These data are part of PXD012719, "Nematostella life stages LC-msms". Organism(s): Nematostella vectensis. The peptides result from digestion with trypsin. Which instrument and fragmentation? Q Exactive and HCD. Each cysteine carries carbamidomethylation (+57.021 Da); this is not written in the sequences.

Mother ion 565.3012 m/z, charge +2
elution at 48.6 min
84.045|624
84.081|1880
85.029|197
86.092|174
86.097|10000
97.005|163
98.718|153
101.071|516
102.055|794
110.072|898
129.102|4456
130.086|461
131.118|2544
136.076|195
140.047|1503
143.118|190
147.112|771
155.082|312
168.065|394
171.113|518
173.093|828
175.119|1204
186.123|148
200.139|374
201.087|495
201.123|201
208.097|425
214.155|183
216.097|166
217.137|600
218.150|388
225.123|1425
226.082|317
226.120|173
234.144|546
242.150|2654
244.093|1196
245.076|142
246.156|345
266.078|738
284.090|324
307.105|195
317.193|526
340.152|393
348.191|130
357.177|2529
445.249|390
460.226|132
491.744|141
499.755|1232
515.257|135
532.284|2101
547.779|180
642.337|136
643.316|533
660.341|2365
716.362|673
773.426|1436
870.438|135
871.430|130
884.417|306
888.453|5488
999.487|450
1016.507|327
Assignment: IQDIQSQAAR
Confidence: high
Modifications: none; Chemical formula: C46H80N16O17; Theoretical neutral mass: 1128.5887 Da; Intensity explained: 61%; Cleavages seen: 9 of 9; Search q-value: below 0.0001; Protein: Tudor domain-containing protein (NEMVEDRAFT_v1g246510, A7SP53); Location: 1188-1197
Annotated peaks:
- 84.045: Q-NH3 immonium
- 86.097: L/I immonium
- 101.071: Q immonium
- 175.119: y1
- 214.155: a2
- 216.097: internal-QS
- 225.123: b2-NH3
- 242.150: b2
- 244.093: internal-QD
- 246.156: y2
- 317.193: y3
- 340.152: b3-NH3
- 357.177: b3
- 445.249: y4
- 499.755: y9-H2O²⁺
- 515.257: y5-NH3
- 532.284: y5
- 642.337: y6-H2O
- 643.316: y6-NH3
- 660.341: y6
- 773.426: y7
- 870.438: y8-H2O
- 871.430: y8-NH3
- 888.453: y8
- 999.487: y9-NH3
- 1016.507: y9